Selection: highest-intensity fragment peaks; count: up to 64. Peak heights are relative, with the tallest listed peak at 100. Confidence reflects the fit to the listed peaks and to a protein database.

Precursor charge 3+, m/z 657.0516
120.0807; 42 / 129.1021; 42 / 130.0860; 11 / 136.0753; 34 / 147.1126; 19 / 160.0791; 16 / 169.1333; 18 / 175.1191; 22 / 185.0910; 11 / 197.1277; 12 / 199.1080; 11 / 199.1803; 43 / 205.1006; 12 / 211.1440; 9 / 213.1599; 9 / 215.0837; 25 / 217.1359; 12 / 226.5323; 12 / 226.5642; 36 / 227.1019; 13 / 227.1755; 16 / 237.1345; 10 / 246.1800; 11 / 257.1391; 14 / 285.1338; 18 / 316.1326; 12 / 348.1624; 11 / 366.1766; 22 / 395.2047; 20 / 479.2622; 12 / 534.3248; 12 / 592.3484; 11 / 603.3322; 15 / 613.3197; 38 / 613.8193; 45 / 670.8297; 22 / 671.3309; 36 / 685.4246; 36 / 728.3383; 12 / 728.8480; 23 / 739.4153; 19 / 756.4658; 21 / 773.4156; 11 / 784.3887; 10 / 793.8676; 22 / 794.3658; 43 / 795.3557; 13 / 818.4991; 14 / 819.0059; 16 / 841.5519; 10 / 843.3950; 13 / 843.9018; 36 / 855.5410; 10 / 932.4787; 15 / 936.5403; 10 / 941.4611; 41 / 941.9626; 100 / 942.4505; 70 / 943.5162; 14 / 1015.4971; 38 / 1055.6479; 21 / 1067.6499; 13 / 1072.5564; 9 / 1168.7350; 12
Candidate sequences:
#1 MTTPSLGLLLSVAPIKAEK: high
Modified residues: none
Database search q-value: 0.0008
Protein: Alcohol dehydrogenase, class IV (Ferpe_1767, H9UE77)
Location: 370-388
Taxon: Fervidobacterium pennivorans
Measured neutral mass: 1968.133 Da
Ion assignments:
147.11 y1 +K
685.42 y6
756.47 y7 +A
855.54 y8 +V
1055.65 y10 +LS
1168.74 y11 +L
818.50 y16(2+)
129.10 y1-H2O
130.09 y1-NH3
215.08 b2-H2O
316.13 b3-H2O
205.10 a2
819.01 y16(2+) 13C

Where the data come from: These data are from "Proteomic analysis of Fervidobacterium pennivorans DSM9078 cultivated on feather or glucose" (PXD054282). The sample material stems from Fervidobacterium pennivorans DSM 9078. The proteins underwent trypsin digestion. Note that the instrument was Orbitrap Exploris 480.